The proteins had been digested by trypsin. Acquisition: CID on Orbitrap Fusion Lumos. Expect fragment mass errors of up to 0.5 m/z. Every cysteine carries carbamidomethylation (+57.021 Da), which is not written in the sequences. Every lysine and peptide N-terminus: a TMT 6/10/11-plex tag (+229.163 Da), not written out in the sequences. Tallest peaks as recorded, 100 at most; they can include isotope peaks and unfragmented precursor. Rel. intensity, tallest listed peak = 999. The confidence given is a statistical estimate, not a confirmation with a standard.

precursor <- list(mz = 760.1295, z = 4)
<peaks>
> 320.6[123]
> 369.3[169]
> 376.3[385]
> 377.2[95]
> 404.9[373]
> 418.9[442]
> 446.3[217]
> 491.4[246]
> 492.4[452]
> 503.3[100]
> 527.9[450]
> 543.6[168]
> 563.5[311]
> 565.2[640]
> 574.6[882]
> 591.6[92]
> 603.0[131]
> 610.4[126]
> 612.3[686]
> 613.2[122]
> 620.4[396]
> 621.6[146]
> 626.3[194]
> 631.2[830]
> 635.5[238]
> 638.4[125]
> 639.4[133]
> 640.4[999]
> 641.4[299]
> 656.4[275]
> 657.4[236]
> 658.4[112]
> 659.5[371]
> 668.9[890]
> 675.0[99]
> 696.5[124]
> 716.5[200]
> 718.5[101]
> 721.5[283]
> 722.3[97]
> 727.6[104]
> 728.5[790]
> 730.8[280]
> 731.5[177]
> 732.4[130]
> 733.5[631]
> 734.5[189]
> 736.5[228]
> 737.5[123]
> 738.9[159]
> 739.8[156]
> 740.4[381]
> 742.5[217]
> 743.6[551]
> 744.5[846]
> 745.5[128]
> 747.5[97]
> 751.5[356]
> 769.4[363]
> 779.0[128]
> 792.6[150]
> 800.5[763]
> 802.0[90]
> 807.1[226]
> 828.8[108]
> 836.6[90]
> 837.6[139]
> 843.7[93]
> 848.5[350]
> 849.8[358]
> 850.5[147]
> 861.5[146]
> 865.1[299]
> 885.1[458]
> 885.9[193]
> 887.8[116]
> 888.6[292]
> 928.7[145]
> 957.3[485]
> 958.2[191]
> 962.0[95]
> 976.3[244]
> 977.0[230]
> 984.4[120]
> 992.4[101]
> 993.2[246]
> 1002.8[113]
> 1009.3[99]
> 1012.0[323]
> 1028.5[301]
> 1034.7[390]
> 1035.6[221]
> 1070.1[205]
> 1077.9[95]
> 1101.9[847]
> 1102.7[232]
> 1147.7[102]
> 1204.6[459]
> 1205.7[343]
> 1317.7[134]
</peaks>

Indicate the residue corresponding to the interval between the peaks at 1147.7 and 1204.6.
The distance between the peaks is 56.9, which fits the residue mass of glycine (G), 57.0.

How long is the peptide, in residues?
Peptide length = 24 residues.

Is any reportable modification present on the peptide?
Yes, report oxidation on M7.

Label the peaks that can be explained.
* 376.3 = y1
* 491.4 = y2
* 620.4 = y3
* 733.5 = y4
* 848.5 = y5
* 1034.7 = y6
* 1147.7 = y7
* 1204.6 = y8
* 603.0 = y8 2+
* 1317.7 = y9
* 659.5 = y9 2+
* 836.6 = y12 2+
* 885.1 = y13 2+
* 928.7 = y14 2+
* 957.3 = y15 2+
* 1028.5 = y17 2+
* 1101.9 = y18 2+
* 800.5 = y20 3+
* 446.3 = b2
* 503.3 = b3
* 640.4 = b4
* 369.3 = b5 2+
* 418.9 = b6 2+
* 492.4 = b7 2+
* 527.9 = b8 2+
* 563.5 = b9 2+
* 635.5 = b11 2+
* 792.6 = b14 2+
* 612.3 = b16 3+
* 631.2 = b17 3+
* 1002.8 = b18 2+
* 668.9 = b18 3+
* 849.8 = b22 3+
* 716.5 = y4-NH3
* 675.0 = b12-H2O 2+
* 574.6 = b15 3+ or y7 2+
* 377.2 = y1 iso1
* 621.6 = y3 iso1
* 641.4 = b4 iso1
* 734.5 = y4 iso1
* 1035.6 = y6 iso1
* 1205.7 = y8 iso1

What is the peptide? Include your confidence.
TDGHPVM(+15.99)AAGSPCGHIGLWDLEDK
Estimated probability: 99%